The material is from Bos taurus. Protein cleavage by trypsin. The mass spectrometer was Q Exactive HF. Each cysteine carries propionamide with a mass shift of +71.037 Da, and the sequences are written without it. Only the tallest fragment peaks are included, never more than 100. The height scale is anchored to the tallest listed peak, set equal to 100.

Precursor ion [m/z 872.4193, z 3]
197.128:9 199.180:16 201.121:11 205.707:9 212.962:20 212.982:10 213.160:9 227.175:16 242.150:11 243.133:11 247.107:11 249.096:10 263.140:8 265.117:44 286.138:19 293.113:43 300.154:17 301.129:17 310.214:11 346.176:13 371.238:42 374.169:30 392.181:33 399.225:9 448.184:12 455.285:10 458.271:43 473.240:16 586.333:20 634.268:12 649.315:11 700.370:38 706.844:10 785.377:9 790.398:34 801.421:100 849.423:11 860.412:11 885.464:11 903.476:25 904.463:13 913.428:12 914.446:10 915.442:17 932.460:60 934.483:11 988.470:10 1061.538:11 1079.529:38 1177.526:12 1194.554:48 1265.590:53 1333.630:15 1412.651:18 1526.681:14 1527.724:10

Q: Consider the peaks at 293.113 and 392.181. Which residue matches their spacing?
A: The spacing comes out at 99.068. That corresponds to valine (V), residue mass 99.068.

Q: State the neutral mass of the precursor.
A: Neutral mass: 2614.236 Da; formula: (m/z − 1.00728) × 3.

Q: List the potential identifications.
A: EYVVGELIWNFADFMTNQSPVR
Confidence: probable, 90%
Competing matches: nothing close

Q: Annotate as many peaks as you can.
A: 371.238 [y(3)], 458.271 [y(4)], 586.333 [y(5)], 700.370 [y(6)], 801.421 [y(7)], 932.460 [y(8)], 1079.529 [y(9)], 1194.554 [y(10)], 1265.590 [y(11)], 1412.651 [y(12)], 913.428 [y(15)²⁺], 293.113 [b(2)], 392.181 [b(3)], 790.398 [b(7)], 903.476 [b(8)], 914.446 [y(8)-H2O], 915.442 [y(8)-NH3], 1177.526 [y(10)-NH3], 374.169 [b(3)-H2O], 473.240 [b(4)-H2O], 885.464 [b(8)-H2O], 1333.630 [b(11)-NH3], 265.117 [a(2)], 197.128 [internal PV], 199.180 [internal LI-CO], 227.175 [internal LI], 243.133 [internal EL], 263.140 [internal YV], 286.138 [internal VGE], 300.154 [internal GEL], 301.129 [internal WN], 399.225 [internal VGEL], 448.184 [internal NFAD]

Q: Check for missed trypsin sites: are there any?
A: The peptide contains none.

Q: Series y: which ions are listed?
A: y3, y4, y5, y6, y7, y8, y9, y10, y11, y12 and y15.

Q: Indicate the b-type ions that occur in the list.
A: b2, b3, b7 and b8.